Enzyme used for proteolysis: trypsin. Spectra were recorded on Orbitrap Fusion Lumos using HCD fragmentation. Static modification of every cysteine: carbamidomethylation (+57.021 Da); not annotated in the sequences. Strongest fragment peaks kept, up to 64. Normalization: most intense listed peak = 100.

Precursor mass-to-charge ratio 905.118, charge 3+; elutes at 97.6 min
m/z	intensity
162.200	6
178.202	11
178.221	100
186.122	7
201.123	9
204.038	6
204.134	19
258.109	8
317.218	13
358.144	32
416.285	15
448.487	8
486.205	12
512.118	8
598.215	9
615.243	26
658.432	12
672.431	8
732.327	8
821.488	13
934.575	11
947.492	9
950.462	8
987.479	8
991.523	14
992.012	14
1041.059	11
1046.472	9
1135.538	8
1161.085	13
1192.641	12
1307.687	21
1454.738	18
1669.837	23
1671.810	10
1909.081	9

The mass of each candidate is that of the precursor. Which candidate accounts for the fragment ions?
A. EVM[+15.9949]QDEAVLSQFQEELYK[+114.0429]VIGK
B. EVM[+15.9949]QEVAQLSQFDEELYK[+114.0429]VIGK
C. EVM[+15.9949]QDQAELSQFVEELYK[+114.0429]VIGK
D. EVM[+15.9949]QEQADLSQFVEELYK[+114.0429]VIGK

Final answer: B, EVM[+15.9949]QEVAQLSQFDEELYK[+114.0429]VIGK. Compare the matched b and y ions: 7 for A, 13 for B, 7 for C and 8 for D.

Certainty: very strong
Interpreted peaks: 186.122 (y2-H2O), 201.123 (a2), 204.134 (y2), 258.109 (internal-QE), 317.218 (y3), 358.144 (b3-H2O), 416.285 (y4), 486.205 (b4-H2O), 615.243 (b5-H2O), 658.432 (y5), 732.327 (b6), 821.488 (y6), 934.575 (y7), 947.492 (y15-NH3++), 991.523 (y16++), 1041.059 (y17++), 1161.085 (y19-NH3++), 1192.641 (y9), 1307.687 (y10), 1454.738 (y11), 1669.837 (y13)